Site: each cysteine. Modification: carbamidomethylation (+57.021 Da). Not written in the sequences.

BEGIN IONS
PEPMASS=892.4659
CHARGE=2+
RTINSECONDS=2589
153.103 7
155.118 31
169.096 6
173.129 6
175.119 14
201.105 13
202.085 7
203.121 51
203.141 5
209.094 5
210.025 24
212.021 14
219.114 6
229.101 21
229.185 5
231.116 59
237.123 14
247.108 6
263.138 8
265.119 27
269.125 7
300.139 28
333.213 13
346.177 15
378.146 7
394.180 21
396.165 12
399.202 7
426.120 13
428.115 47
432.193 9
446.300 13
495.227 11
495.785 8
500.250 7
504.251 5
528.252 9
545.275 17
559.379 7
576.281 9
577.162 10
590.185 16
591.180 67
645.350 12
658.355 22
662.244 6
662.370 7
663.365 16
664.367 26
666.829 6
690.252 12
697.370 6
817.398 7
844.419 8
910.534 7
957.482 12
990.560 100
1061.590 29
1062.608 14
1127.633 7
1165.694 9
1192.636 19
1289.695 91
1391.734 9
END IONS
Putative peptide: VMYTPMAPGNYLISVK, 0.99
Modifications: none; Formula: C82H130N18O22S2; Error: +6.9 ppm; Matched intensity: 46%; Bond coverage: 9 of 15; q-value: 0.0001; Protein: Filamin-B (FLNB, O75369); Protein's organism: Homo sapiens
Labelled peaks: 333.213 is y3+ | 446.300 is y4+ | 559.379 is y5+ | 990.560 is y9+ | 495.785 is y9++ | 1061.590 is y10+ | 1192.636 is y11+ | 1289.695 is y12+ | 645.350 is y12++ | 231.116 is b2+ | 394.180 is b3+ | 495.227 is b4+ | 203.121 is a2+ | 269.125 is int PGN | 300.139 is int PMA | 545.275 is int PGNYL | 658.355 is int PGNYLI

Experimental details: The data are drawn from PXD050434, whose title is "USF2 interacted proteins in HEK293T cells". In terms of species, the sample is from Homo sapiens. GFP-USF2 overexpressed in HEK293T; GFP-Trap magnetic bead pull-down; eluates purified and analysed by LC-MS/MS on an Orbitrap Exploris 240. Experimental condition: strain: HEK293T; material: cells; genotype: overexpression of GFP-USF2; treatment: GFP-Trap pull-down (bait GFP-USF2); extract: GFP-Trap eluate. Digest: trypsin. The instrument in this experiment was Orbitrap Exploris 240; ions were fragmented by HCD.